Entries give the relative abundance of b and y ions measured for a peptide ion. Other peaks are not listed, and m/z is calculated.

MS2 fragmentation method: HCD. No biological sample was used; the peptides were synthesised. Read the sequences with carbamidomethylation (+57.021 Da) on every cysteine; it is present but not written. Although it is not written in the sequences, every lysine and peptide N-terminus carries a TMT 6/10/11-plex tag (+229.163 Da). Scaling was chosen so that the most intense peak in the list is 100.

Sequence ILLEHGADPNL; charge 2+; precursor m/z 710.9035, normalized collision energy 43
132.102:1 "y1"
246.145:16 "y2"
343.198:19 "y3"
343.254:59 "b1"
362.175:1 "y7++"
418.266:56 "b5++"
446.776:41 "b6++"
456.338:80 "b2"
458.225:1 "y4"
482.295:8 "b7++"
539.808:27 "b8++"
569.422:58 "b3"
698.465:100 "b4"
835.524:5 "b5"
892.545:4 "b6"
963.582:1 "b7"
1078.609:3 "b8"

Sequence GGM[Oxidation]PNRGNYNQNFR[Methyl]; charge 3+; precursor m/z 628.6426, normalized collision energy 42
189.135:100 "y1"
287.192:11 "b1"
336.203:24 "y2"
344.213:61 "b2"
450.246:22 "y3"
491.249:39 "b3"
515.258:8 "b8++"
578.305:23 "y4"
591.792:9 "y9++"
596.790:8 "b9++"
653.812:12 "b10++"
692.347:43 "y5"
697.340:70 "y11++"
717.841:25 "b11++"
855.411:33 "y6"
969.454:29 "y7"
1026.475:95 "y8"

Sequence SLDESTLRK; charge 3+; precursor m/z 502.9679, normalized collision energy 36
266.692:3 "y2++"
317.202:12 "b1"
323.234:7 "y3++"
373.758:4 "y4++"
376.276:77 "y1"
417.274:54 "y5++"
430.286:12 "b2"
481.795:100 "y6++"
545.313:88 "b3"
566.314:14 "b8++"
595.851:12 "y8++"
674.356:47 "b4"
761.388:16 "b5"
862.436:16 "b6"

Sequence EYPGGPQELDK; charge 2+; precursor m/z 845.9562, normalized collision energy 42
359.213:100 "b1"
376.276:55 "y1"
491.303:15 "y2"
522.276:28 "b2"
585.322:1 "y9++"
604.387:11 "y3"
619.329:3 "b3"
676.350:5 "b4"
861.488:2 "y5"
958.541:4 "y6"
1015.562:3 "y7"
1072.584:3 "y8"
1087.526:2 "b8"
1169.636:5 "y9"
1315.637:1 "b10"

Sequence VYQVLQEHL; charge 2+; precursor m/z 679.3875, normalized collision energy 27
269.161:67 "y2"
329.239:10 "b1"
398.203:20 "y3"
492.302:4 "b2"
526.262:9 "y4"
613.840:100 "b8++"
620.361:12 "b3"
639.346:6 "y5"
719.429:29 "b4"
738.414:2 "y6"
832.513:25 "b5"
960.572:22 "b6"
1029.536:5 "y8"
1089.614:50 "b7"

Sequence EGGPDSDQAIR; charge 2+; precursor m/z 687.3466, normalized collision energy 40
175.119:76 "y1"
288.203:5 "y2"
359.213:34 "b1"
416.234:12 "b2"
473.256:35 "b3"
487.299:100 "y4"
602.326:6 "y5"
685.335:68 "b5"
689.358:57 "y6"
772.367:12 "b6"
887.394:52 "b7"
901.437:8 "y8"
958.459:10 "y9"
1015.480:40 "y10"
1086.490:14 "b9"

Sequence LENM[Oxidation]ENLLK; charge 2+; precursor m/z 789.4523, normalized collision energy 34
343.254:54 "b1"
376.276:100 "y1"
472.297:46 "b2"
489.360:38 "y2"
586.340:27 "b3"
602.444:19 "y3"
716.487:23 "y4"
845.529:15 "y5"
862.418:8 "b5"
976.461:8 "b6"
1089.545:12 "b7"
1106.608:4 "y7"
1202.629:8 "b8"
1235.650:8 "y8"

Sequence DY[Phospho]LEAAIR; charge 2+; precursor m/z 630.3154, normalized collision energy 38
175.119:100 "y1"
288.203:15 "y2"
345.197:24 "b1"
430.277:50 "y4"
559.320:7 "y5"
588.227:21 "b2"
672.404:6 "y6"
701.311:25 "b3"
830.353:56 "b4"
901.391:49 "b5"
915.434:22 "y7"
972.428:59 "b6"
1085.512:18 "b7"

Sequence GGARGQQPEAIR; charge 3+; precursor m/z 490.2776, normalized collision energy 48
175.119:100 "y1"
286.179:10 "b4++"
287.192:8 "b1"
288.203:11 "y2"
293.171:4 "y5++"
314.690:4 "b5++"
344.213:19 "b2"
359.240:30 "y3"
378.719:15 "b6++"
415.250:28 "b3"
442.749:35 "b7++"
488.283:13 "y4"
555.796:42 "b9++"
585.336:51 "y5"
628.373:15 "b5"
713.394:6 "y6"
756.431:5 "b6"
898.474:11 "y8"

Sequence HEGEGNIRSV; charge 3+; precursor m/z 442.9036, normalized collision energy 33
118.086:3 "y1"
184.118:23 "b1++"
205.118:5 "y2"
248.639:38 "b2++"
277.150:74 "b3++"
294.677:1 "y5++"
341.672:33 "b4++"
361.219:25 "y3"
367.229:100 "b1"
370.182:20 "b5++"
427.204:11 "b6++"
474.303:27 "y4"
483.746:1 "b7++"
496.272:17 "b2"
553.293:26 "b3"
561.796:1 "b8++"
588.346:20 "y5"
605.312:1 "b9++"
645.368:69 "y6"
682.336:8 "b4"
739.357:6 "b5"
774.410:14 "y7"
831.432:19 "y8"
853.400:3 "b6"
960.474:2 "y9"

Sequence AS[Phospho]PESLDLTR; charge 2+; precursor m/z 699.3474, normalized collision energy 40
175.119:66 "y1"
276.167:11 "y2"
301.207:43 "b1"
389.251:100 "y3"
468.206:7 "b2"
504.278:7 "y4"
617.362:5 "y5"
694.301:4 "b4"
704.394:17 "y6"
833.436:2 "y7"
930.489:41 "y8"

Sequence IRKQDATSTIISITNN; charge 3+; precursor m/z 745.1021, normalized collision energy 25
247.104:33 "y2"
348.151:33 "y3"
550.353:33 "b5++"
730.435:33 "b9++"
786.977:67 "b10++"
843.519:100 "b11++"
887.035:100 "b12++"
943.577:67 "b13++"
994.101:67 "b14++"

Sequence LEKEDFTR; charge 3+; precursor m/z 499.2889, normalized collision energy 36
175.119:31 "y1"
276.167:3 "y2"
343.254:6 "b1"
415.281:6 "b3++"
423.235:42 "y3"
472.297:6 "b2"
479.802:9 "b4++"
512.785:8 "y6++"
537.316:100 "b5++"
538.262:4 "y4"
577.306:10 "y7++"
610.850:20 "b6++"
661.374:22 "b7++"
667.305:2 "y5"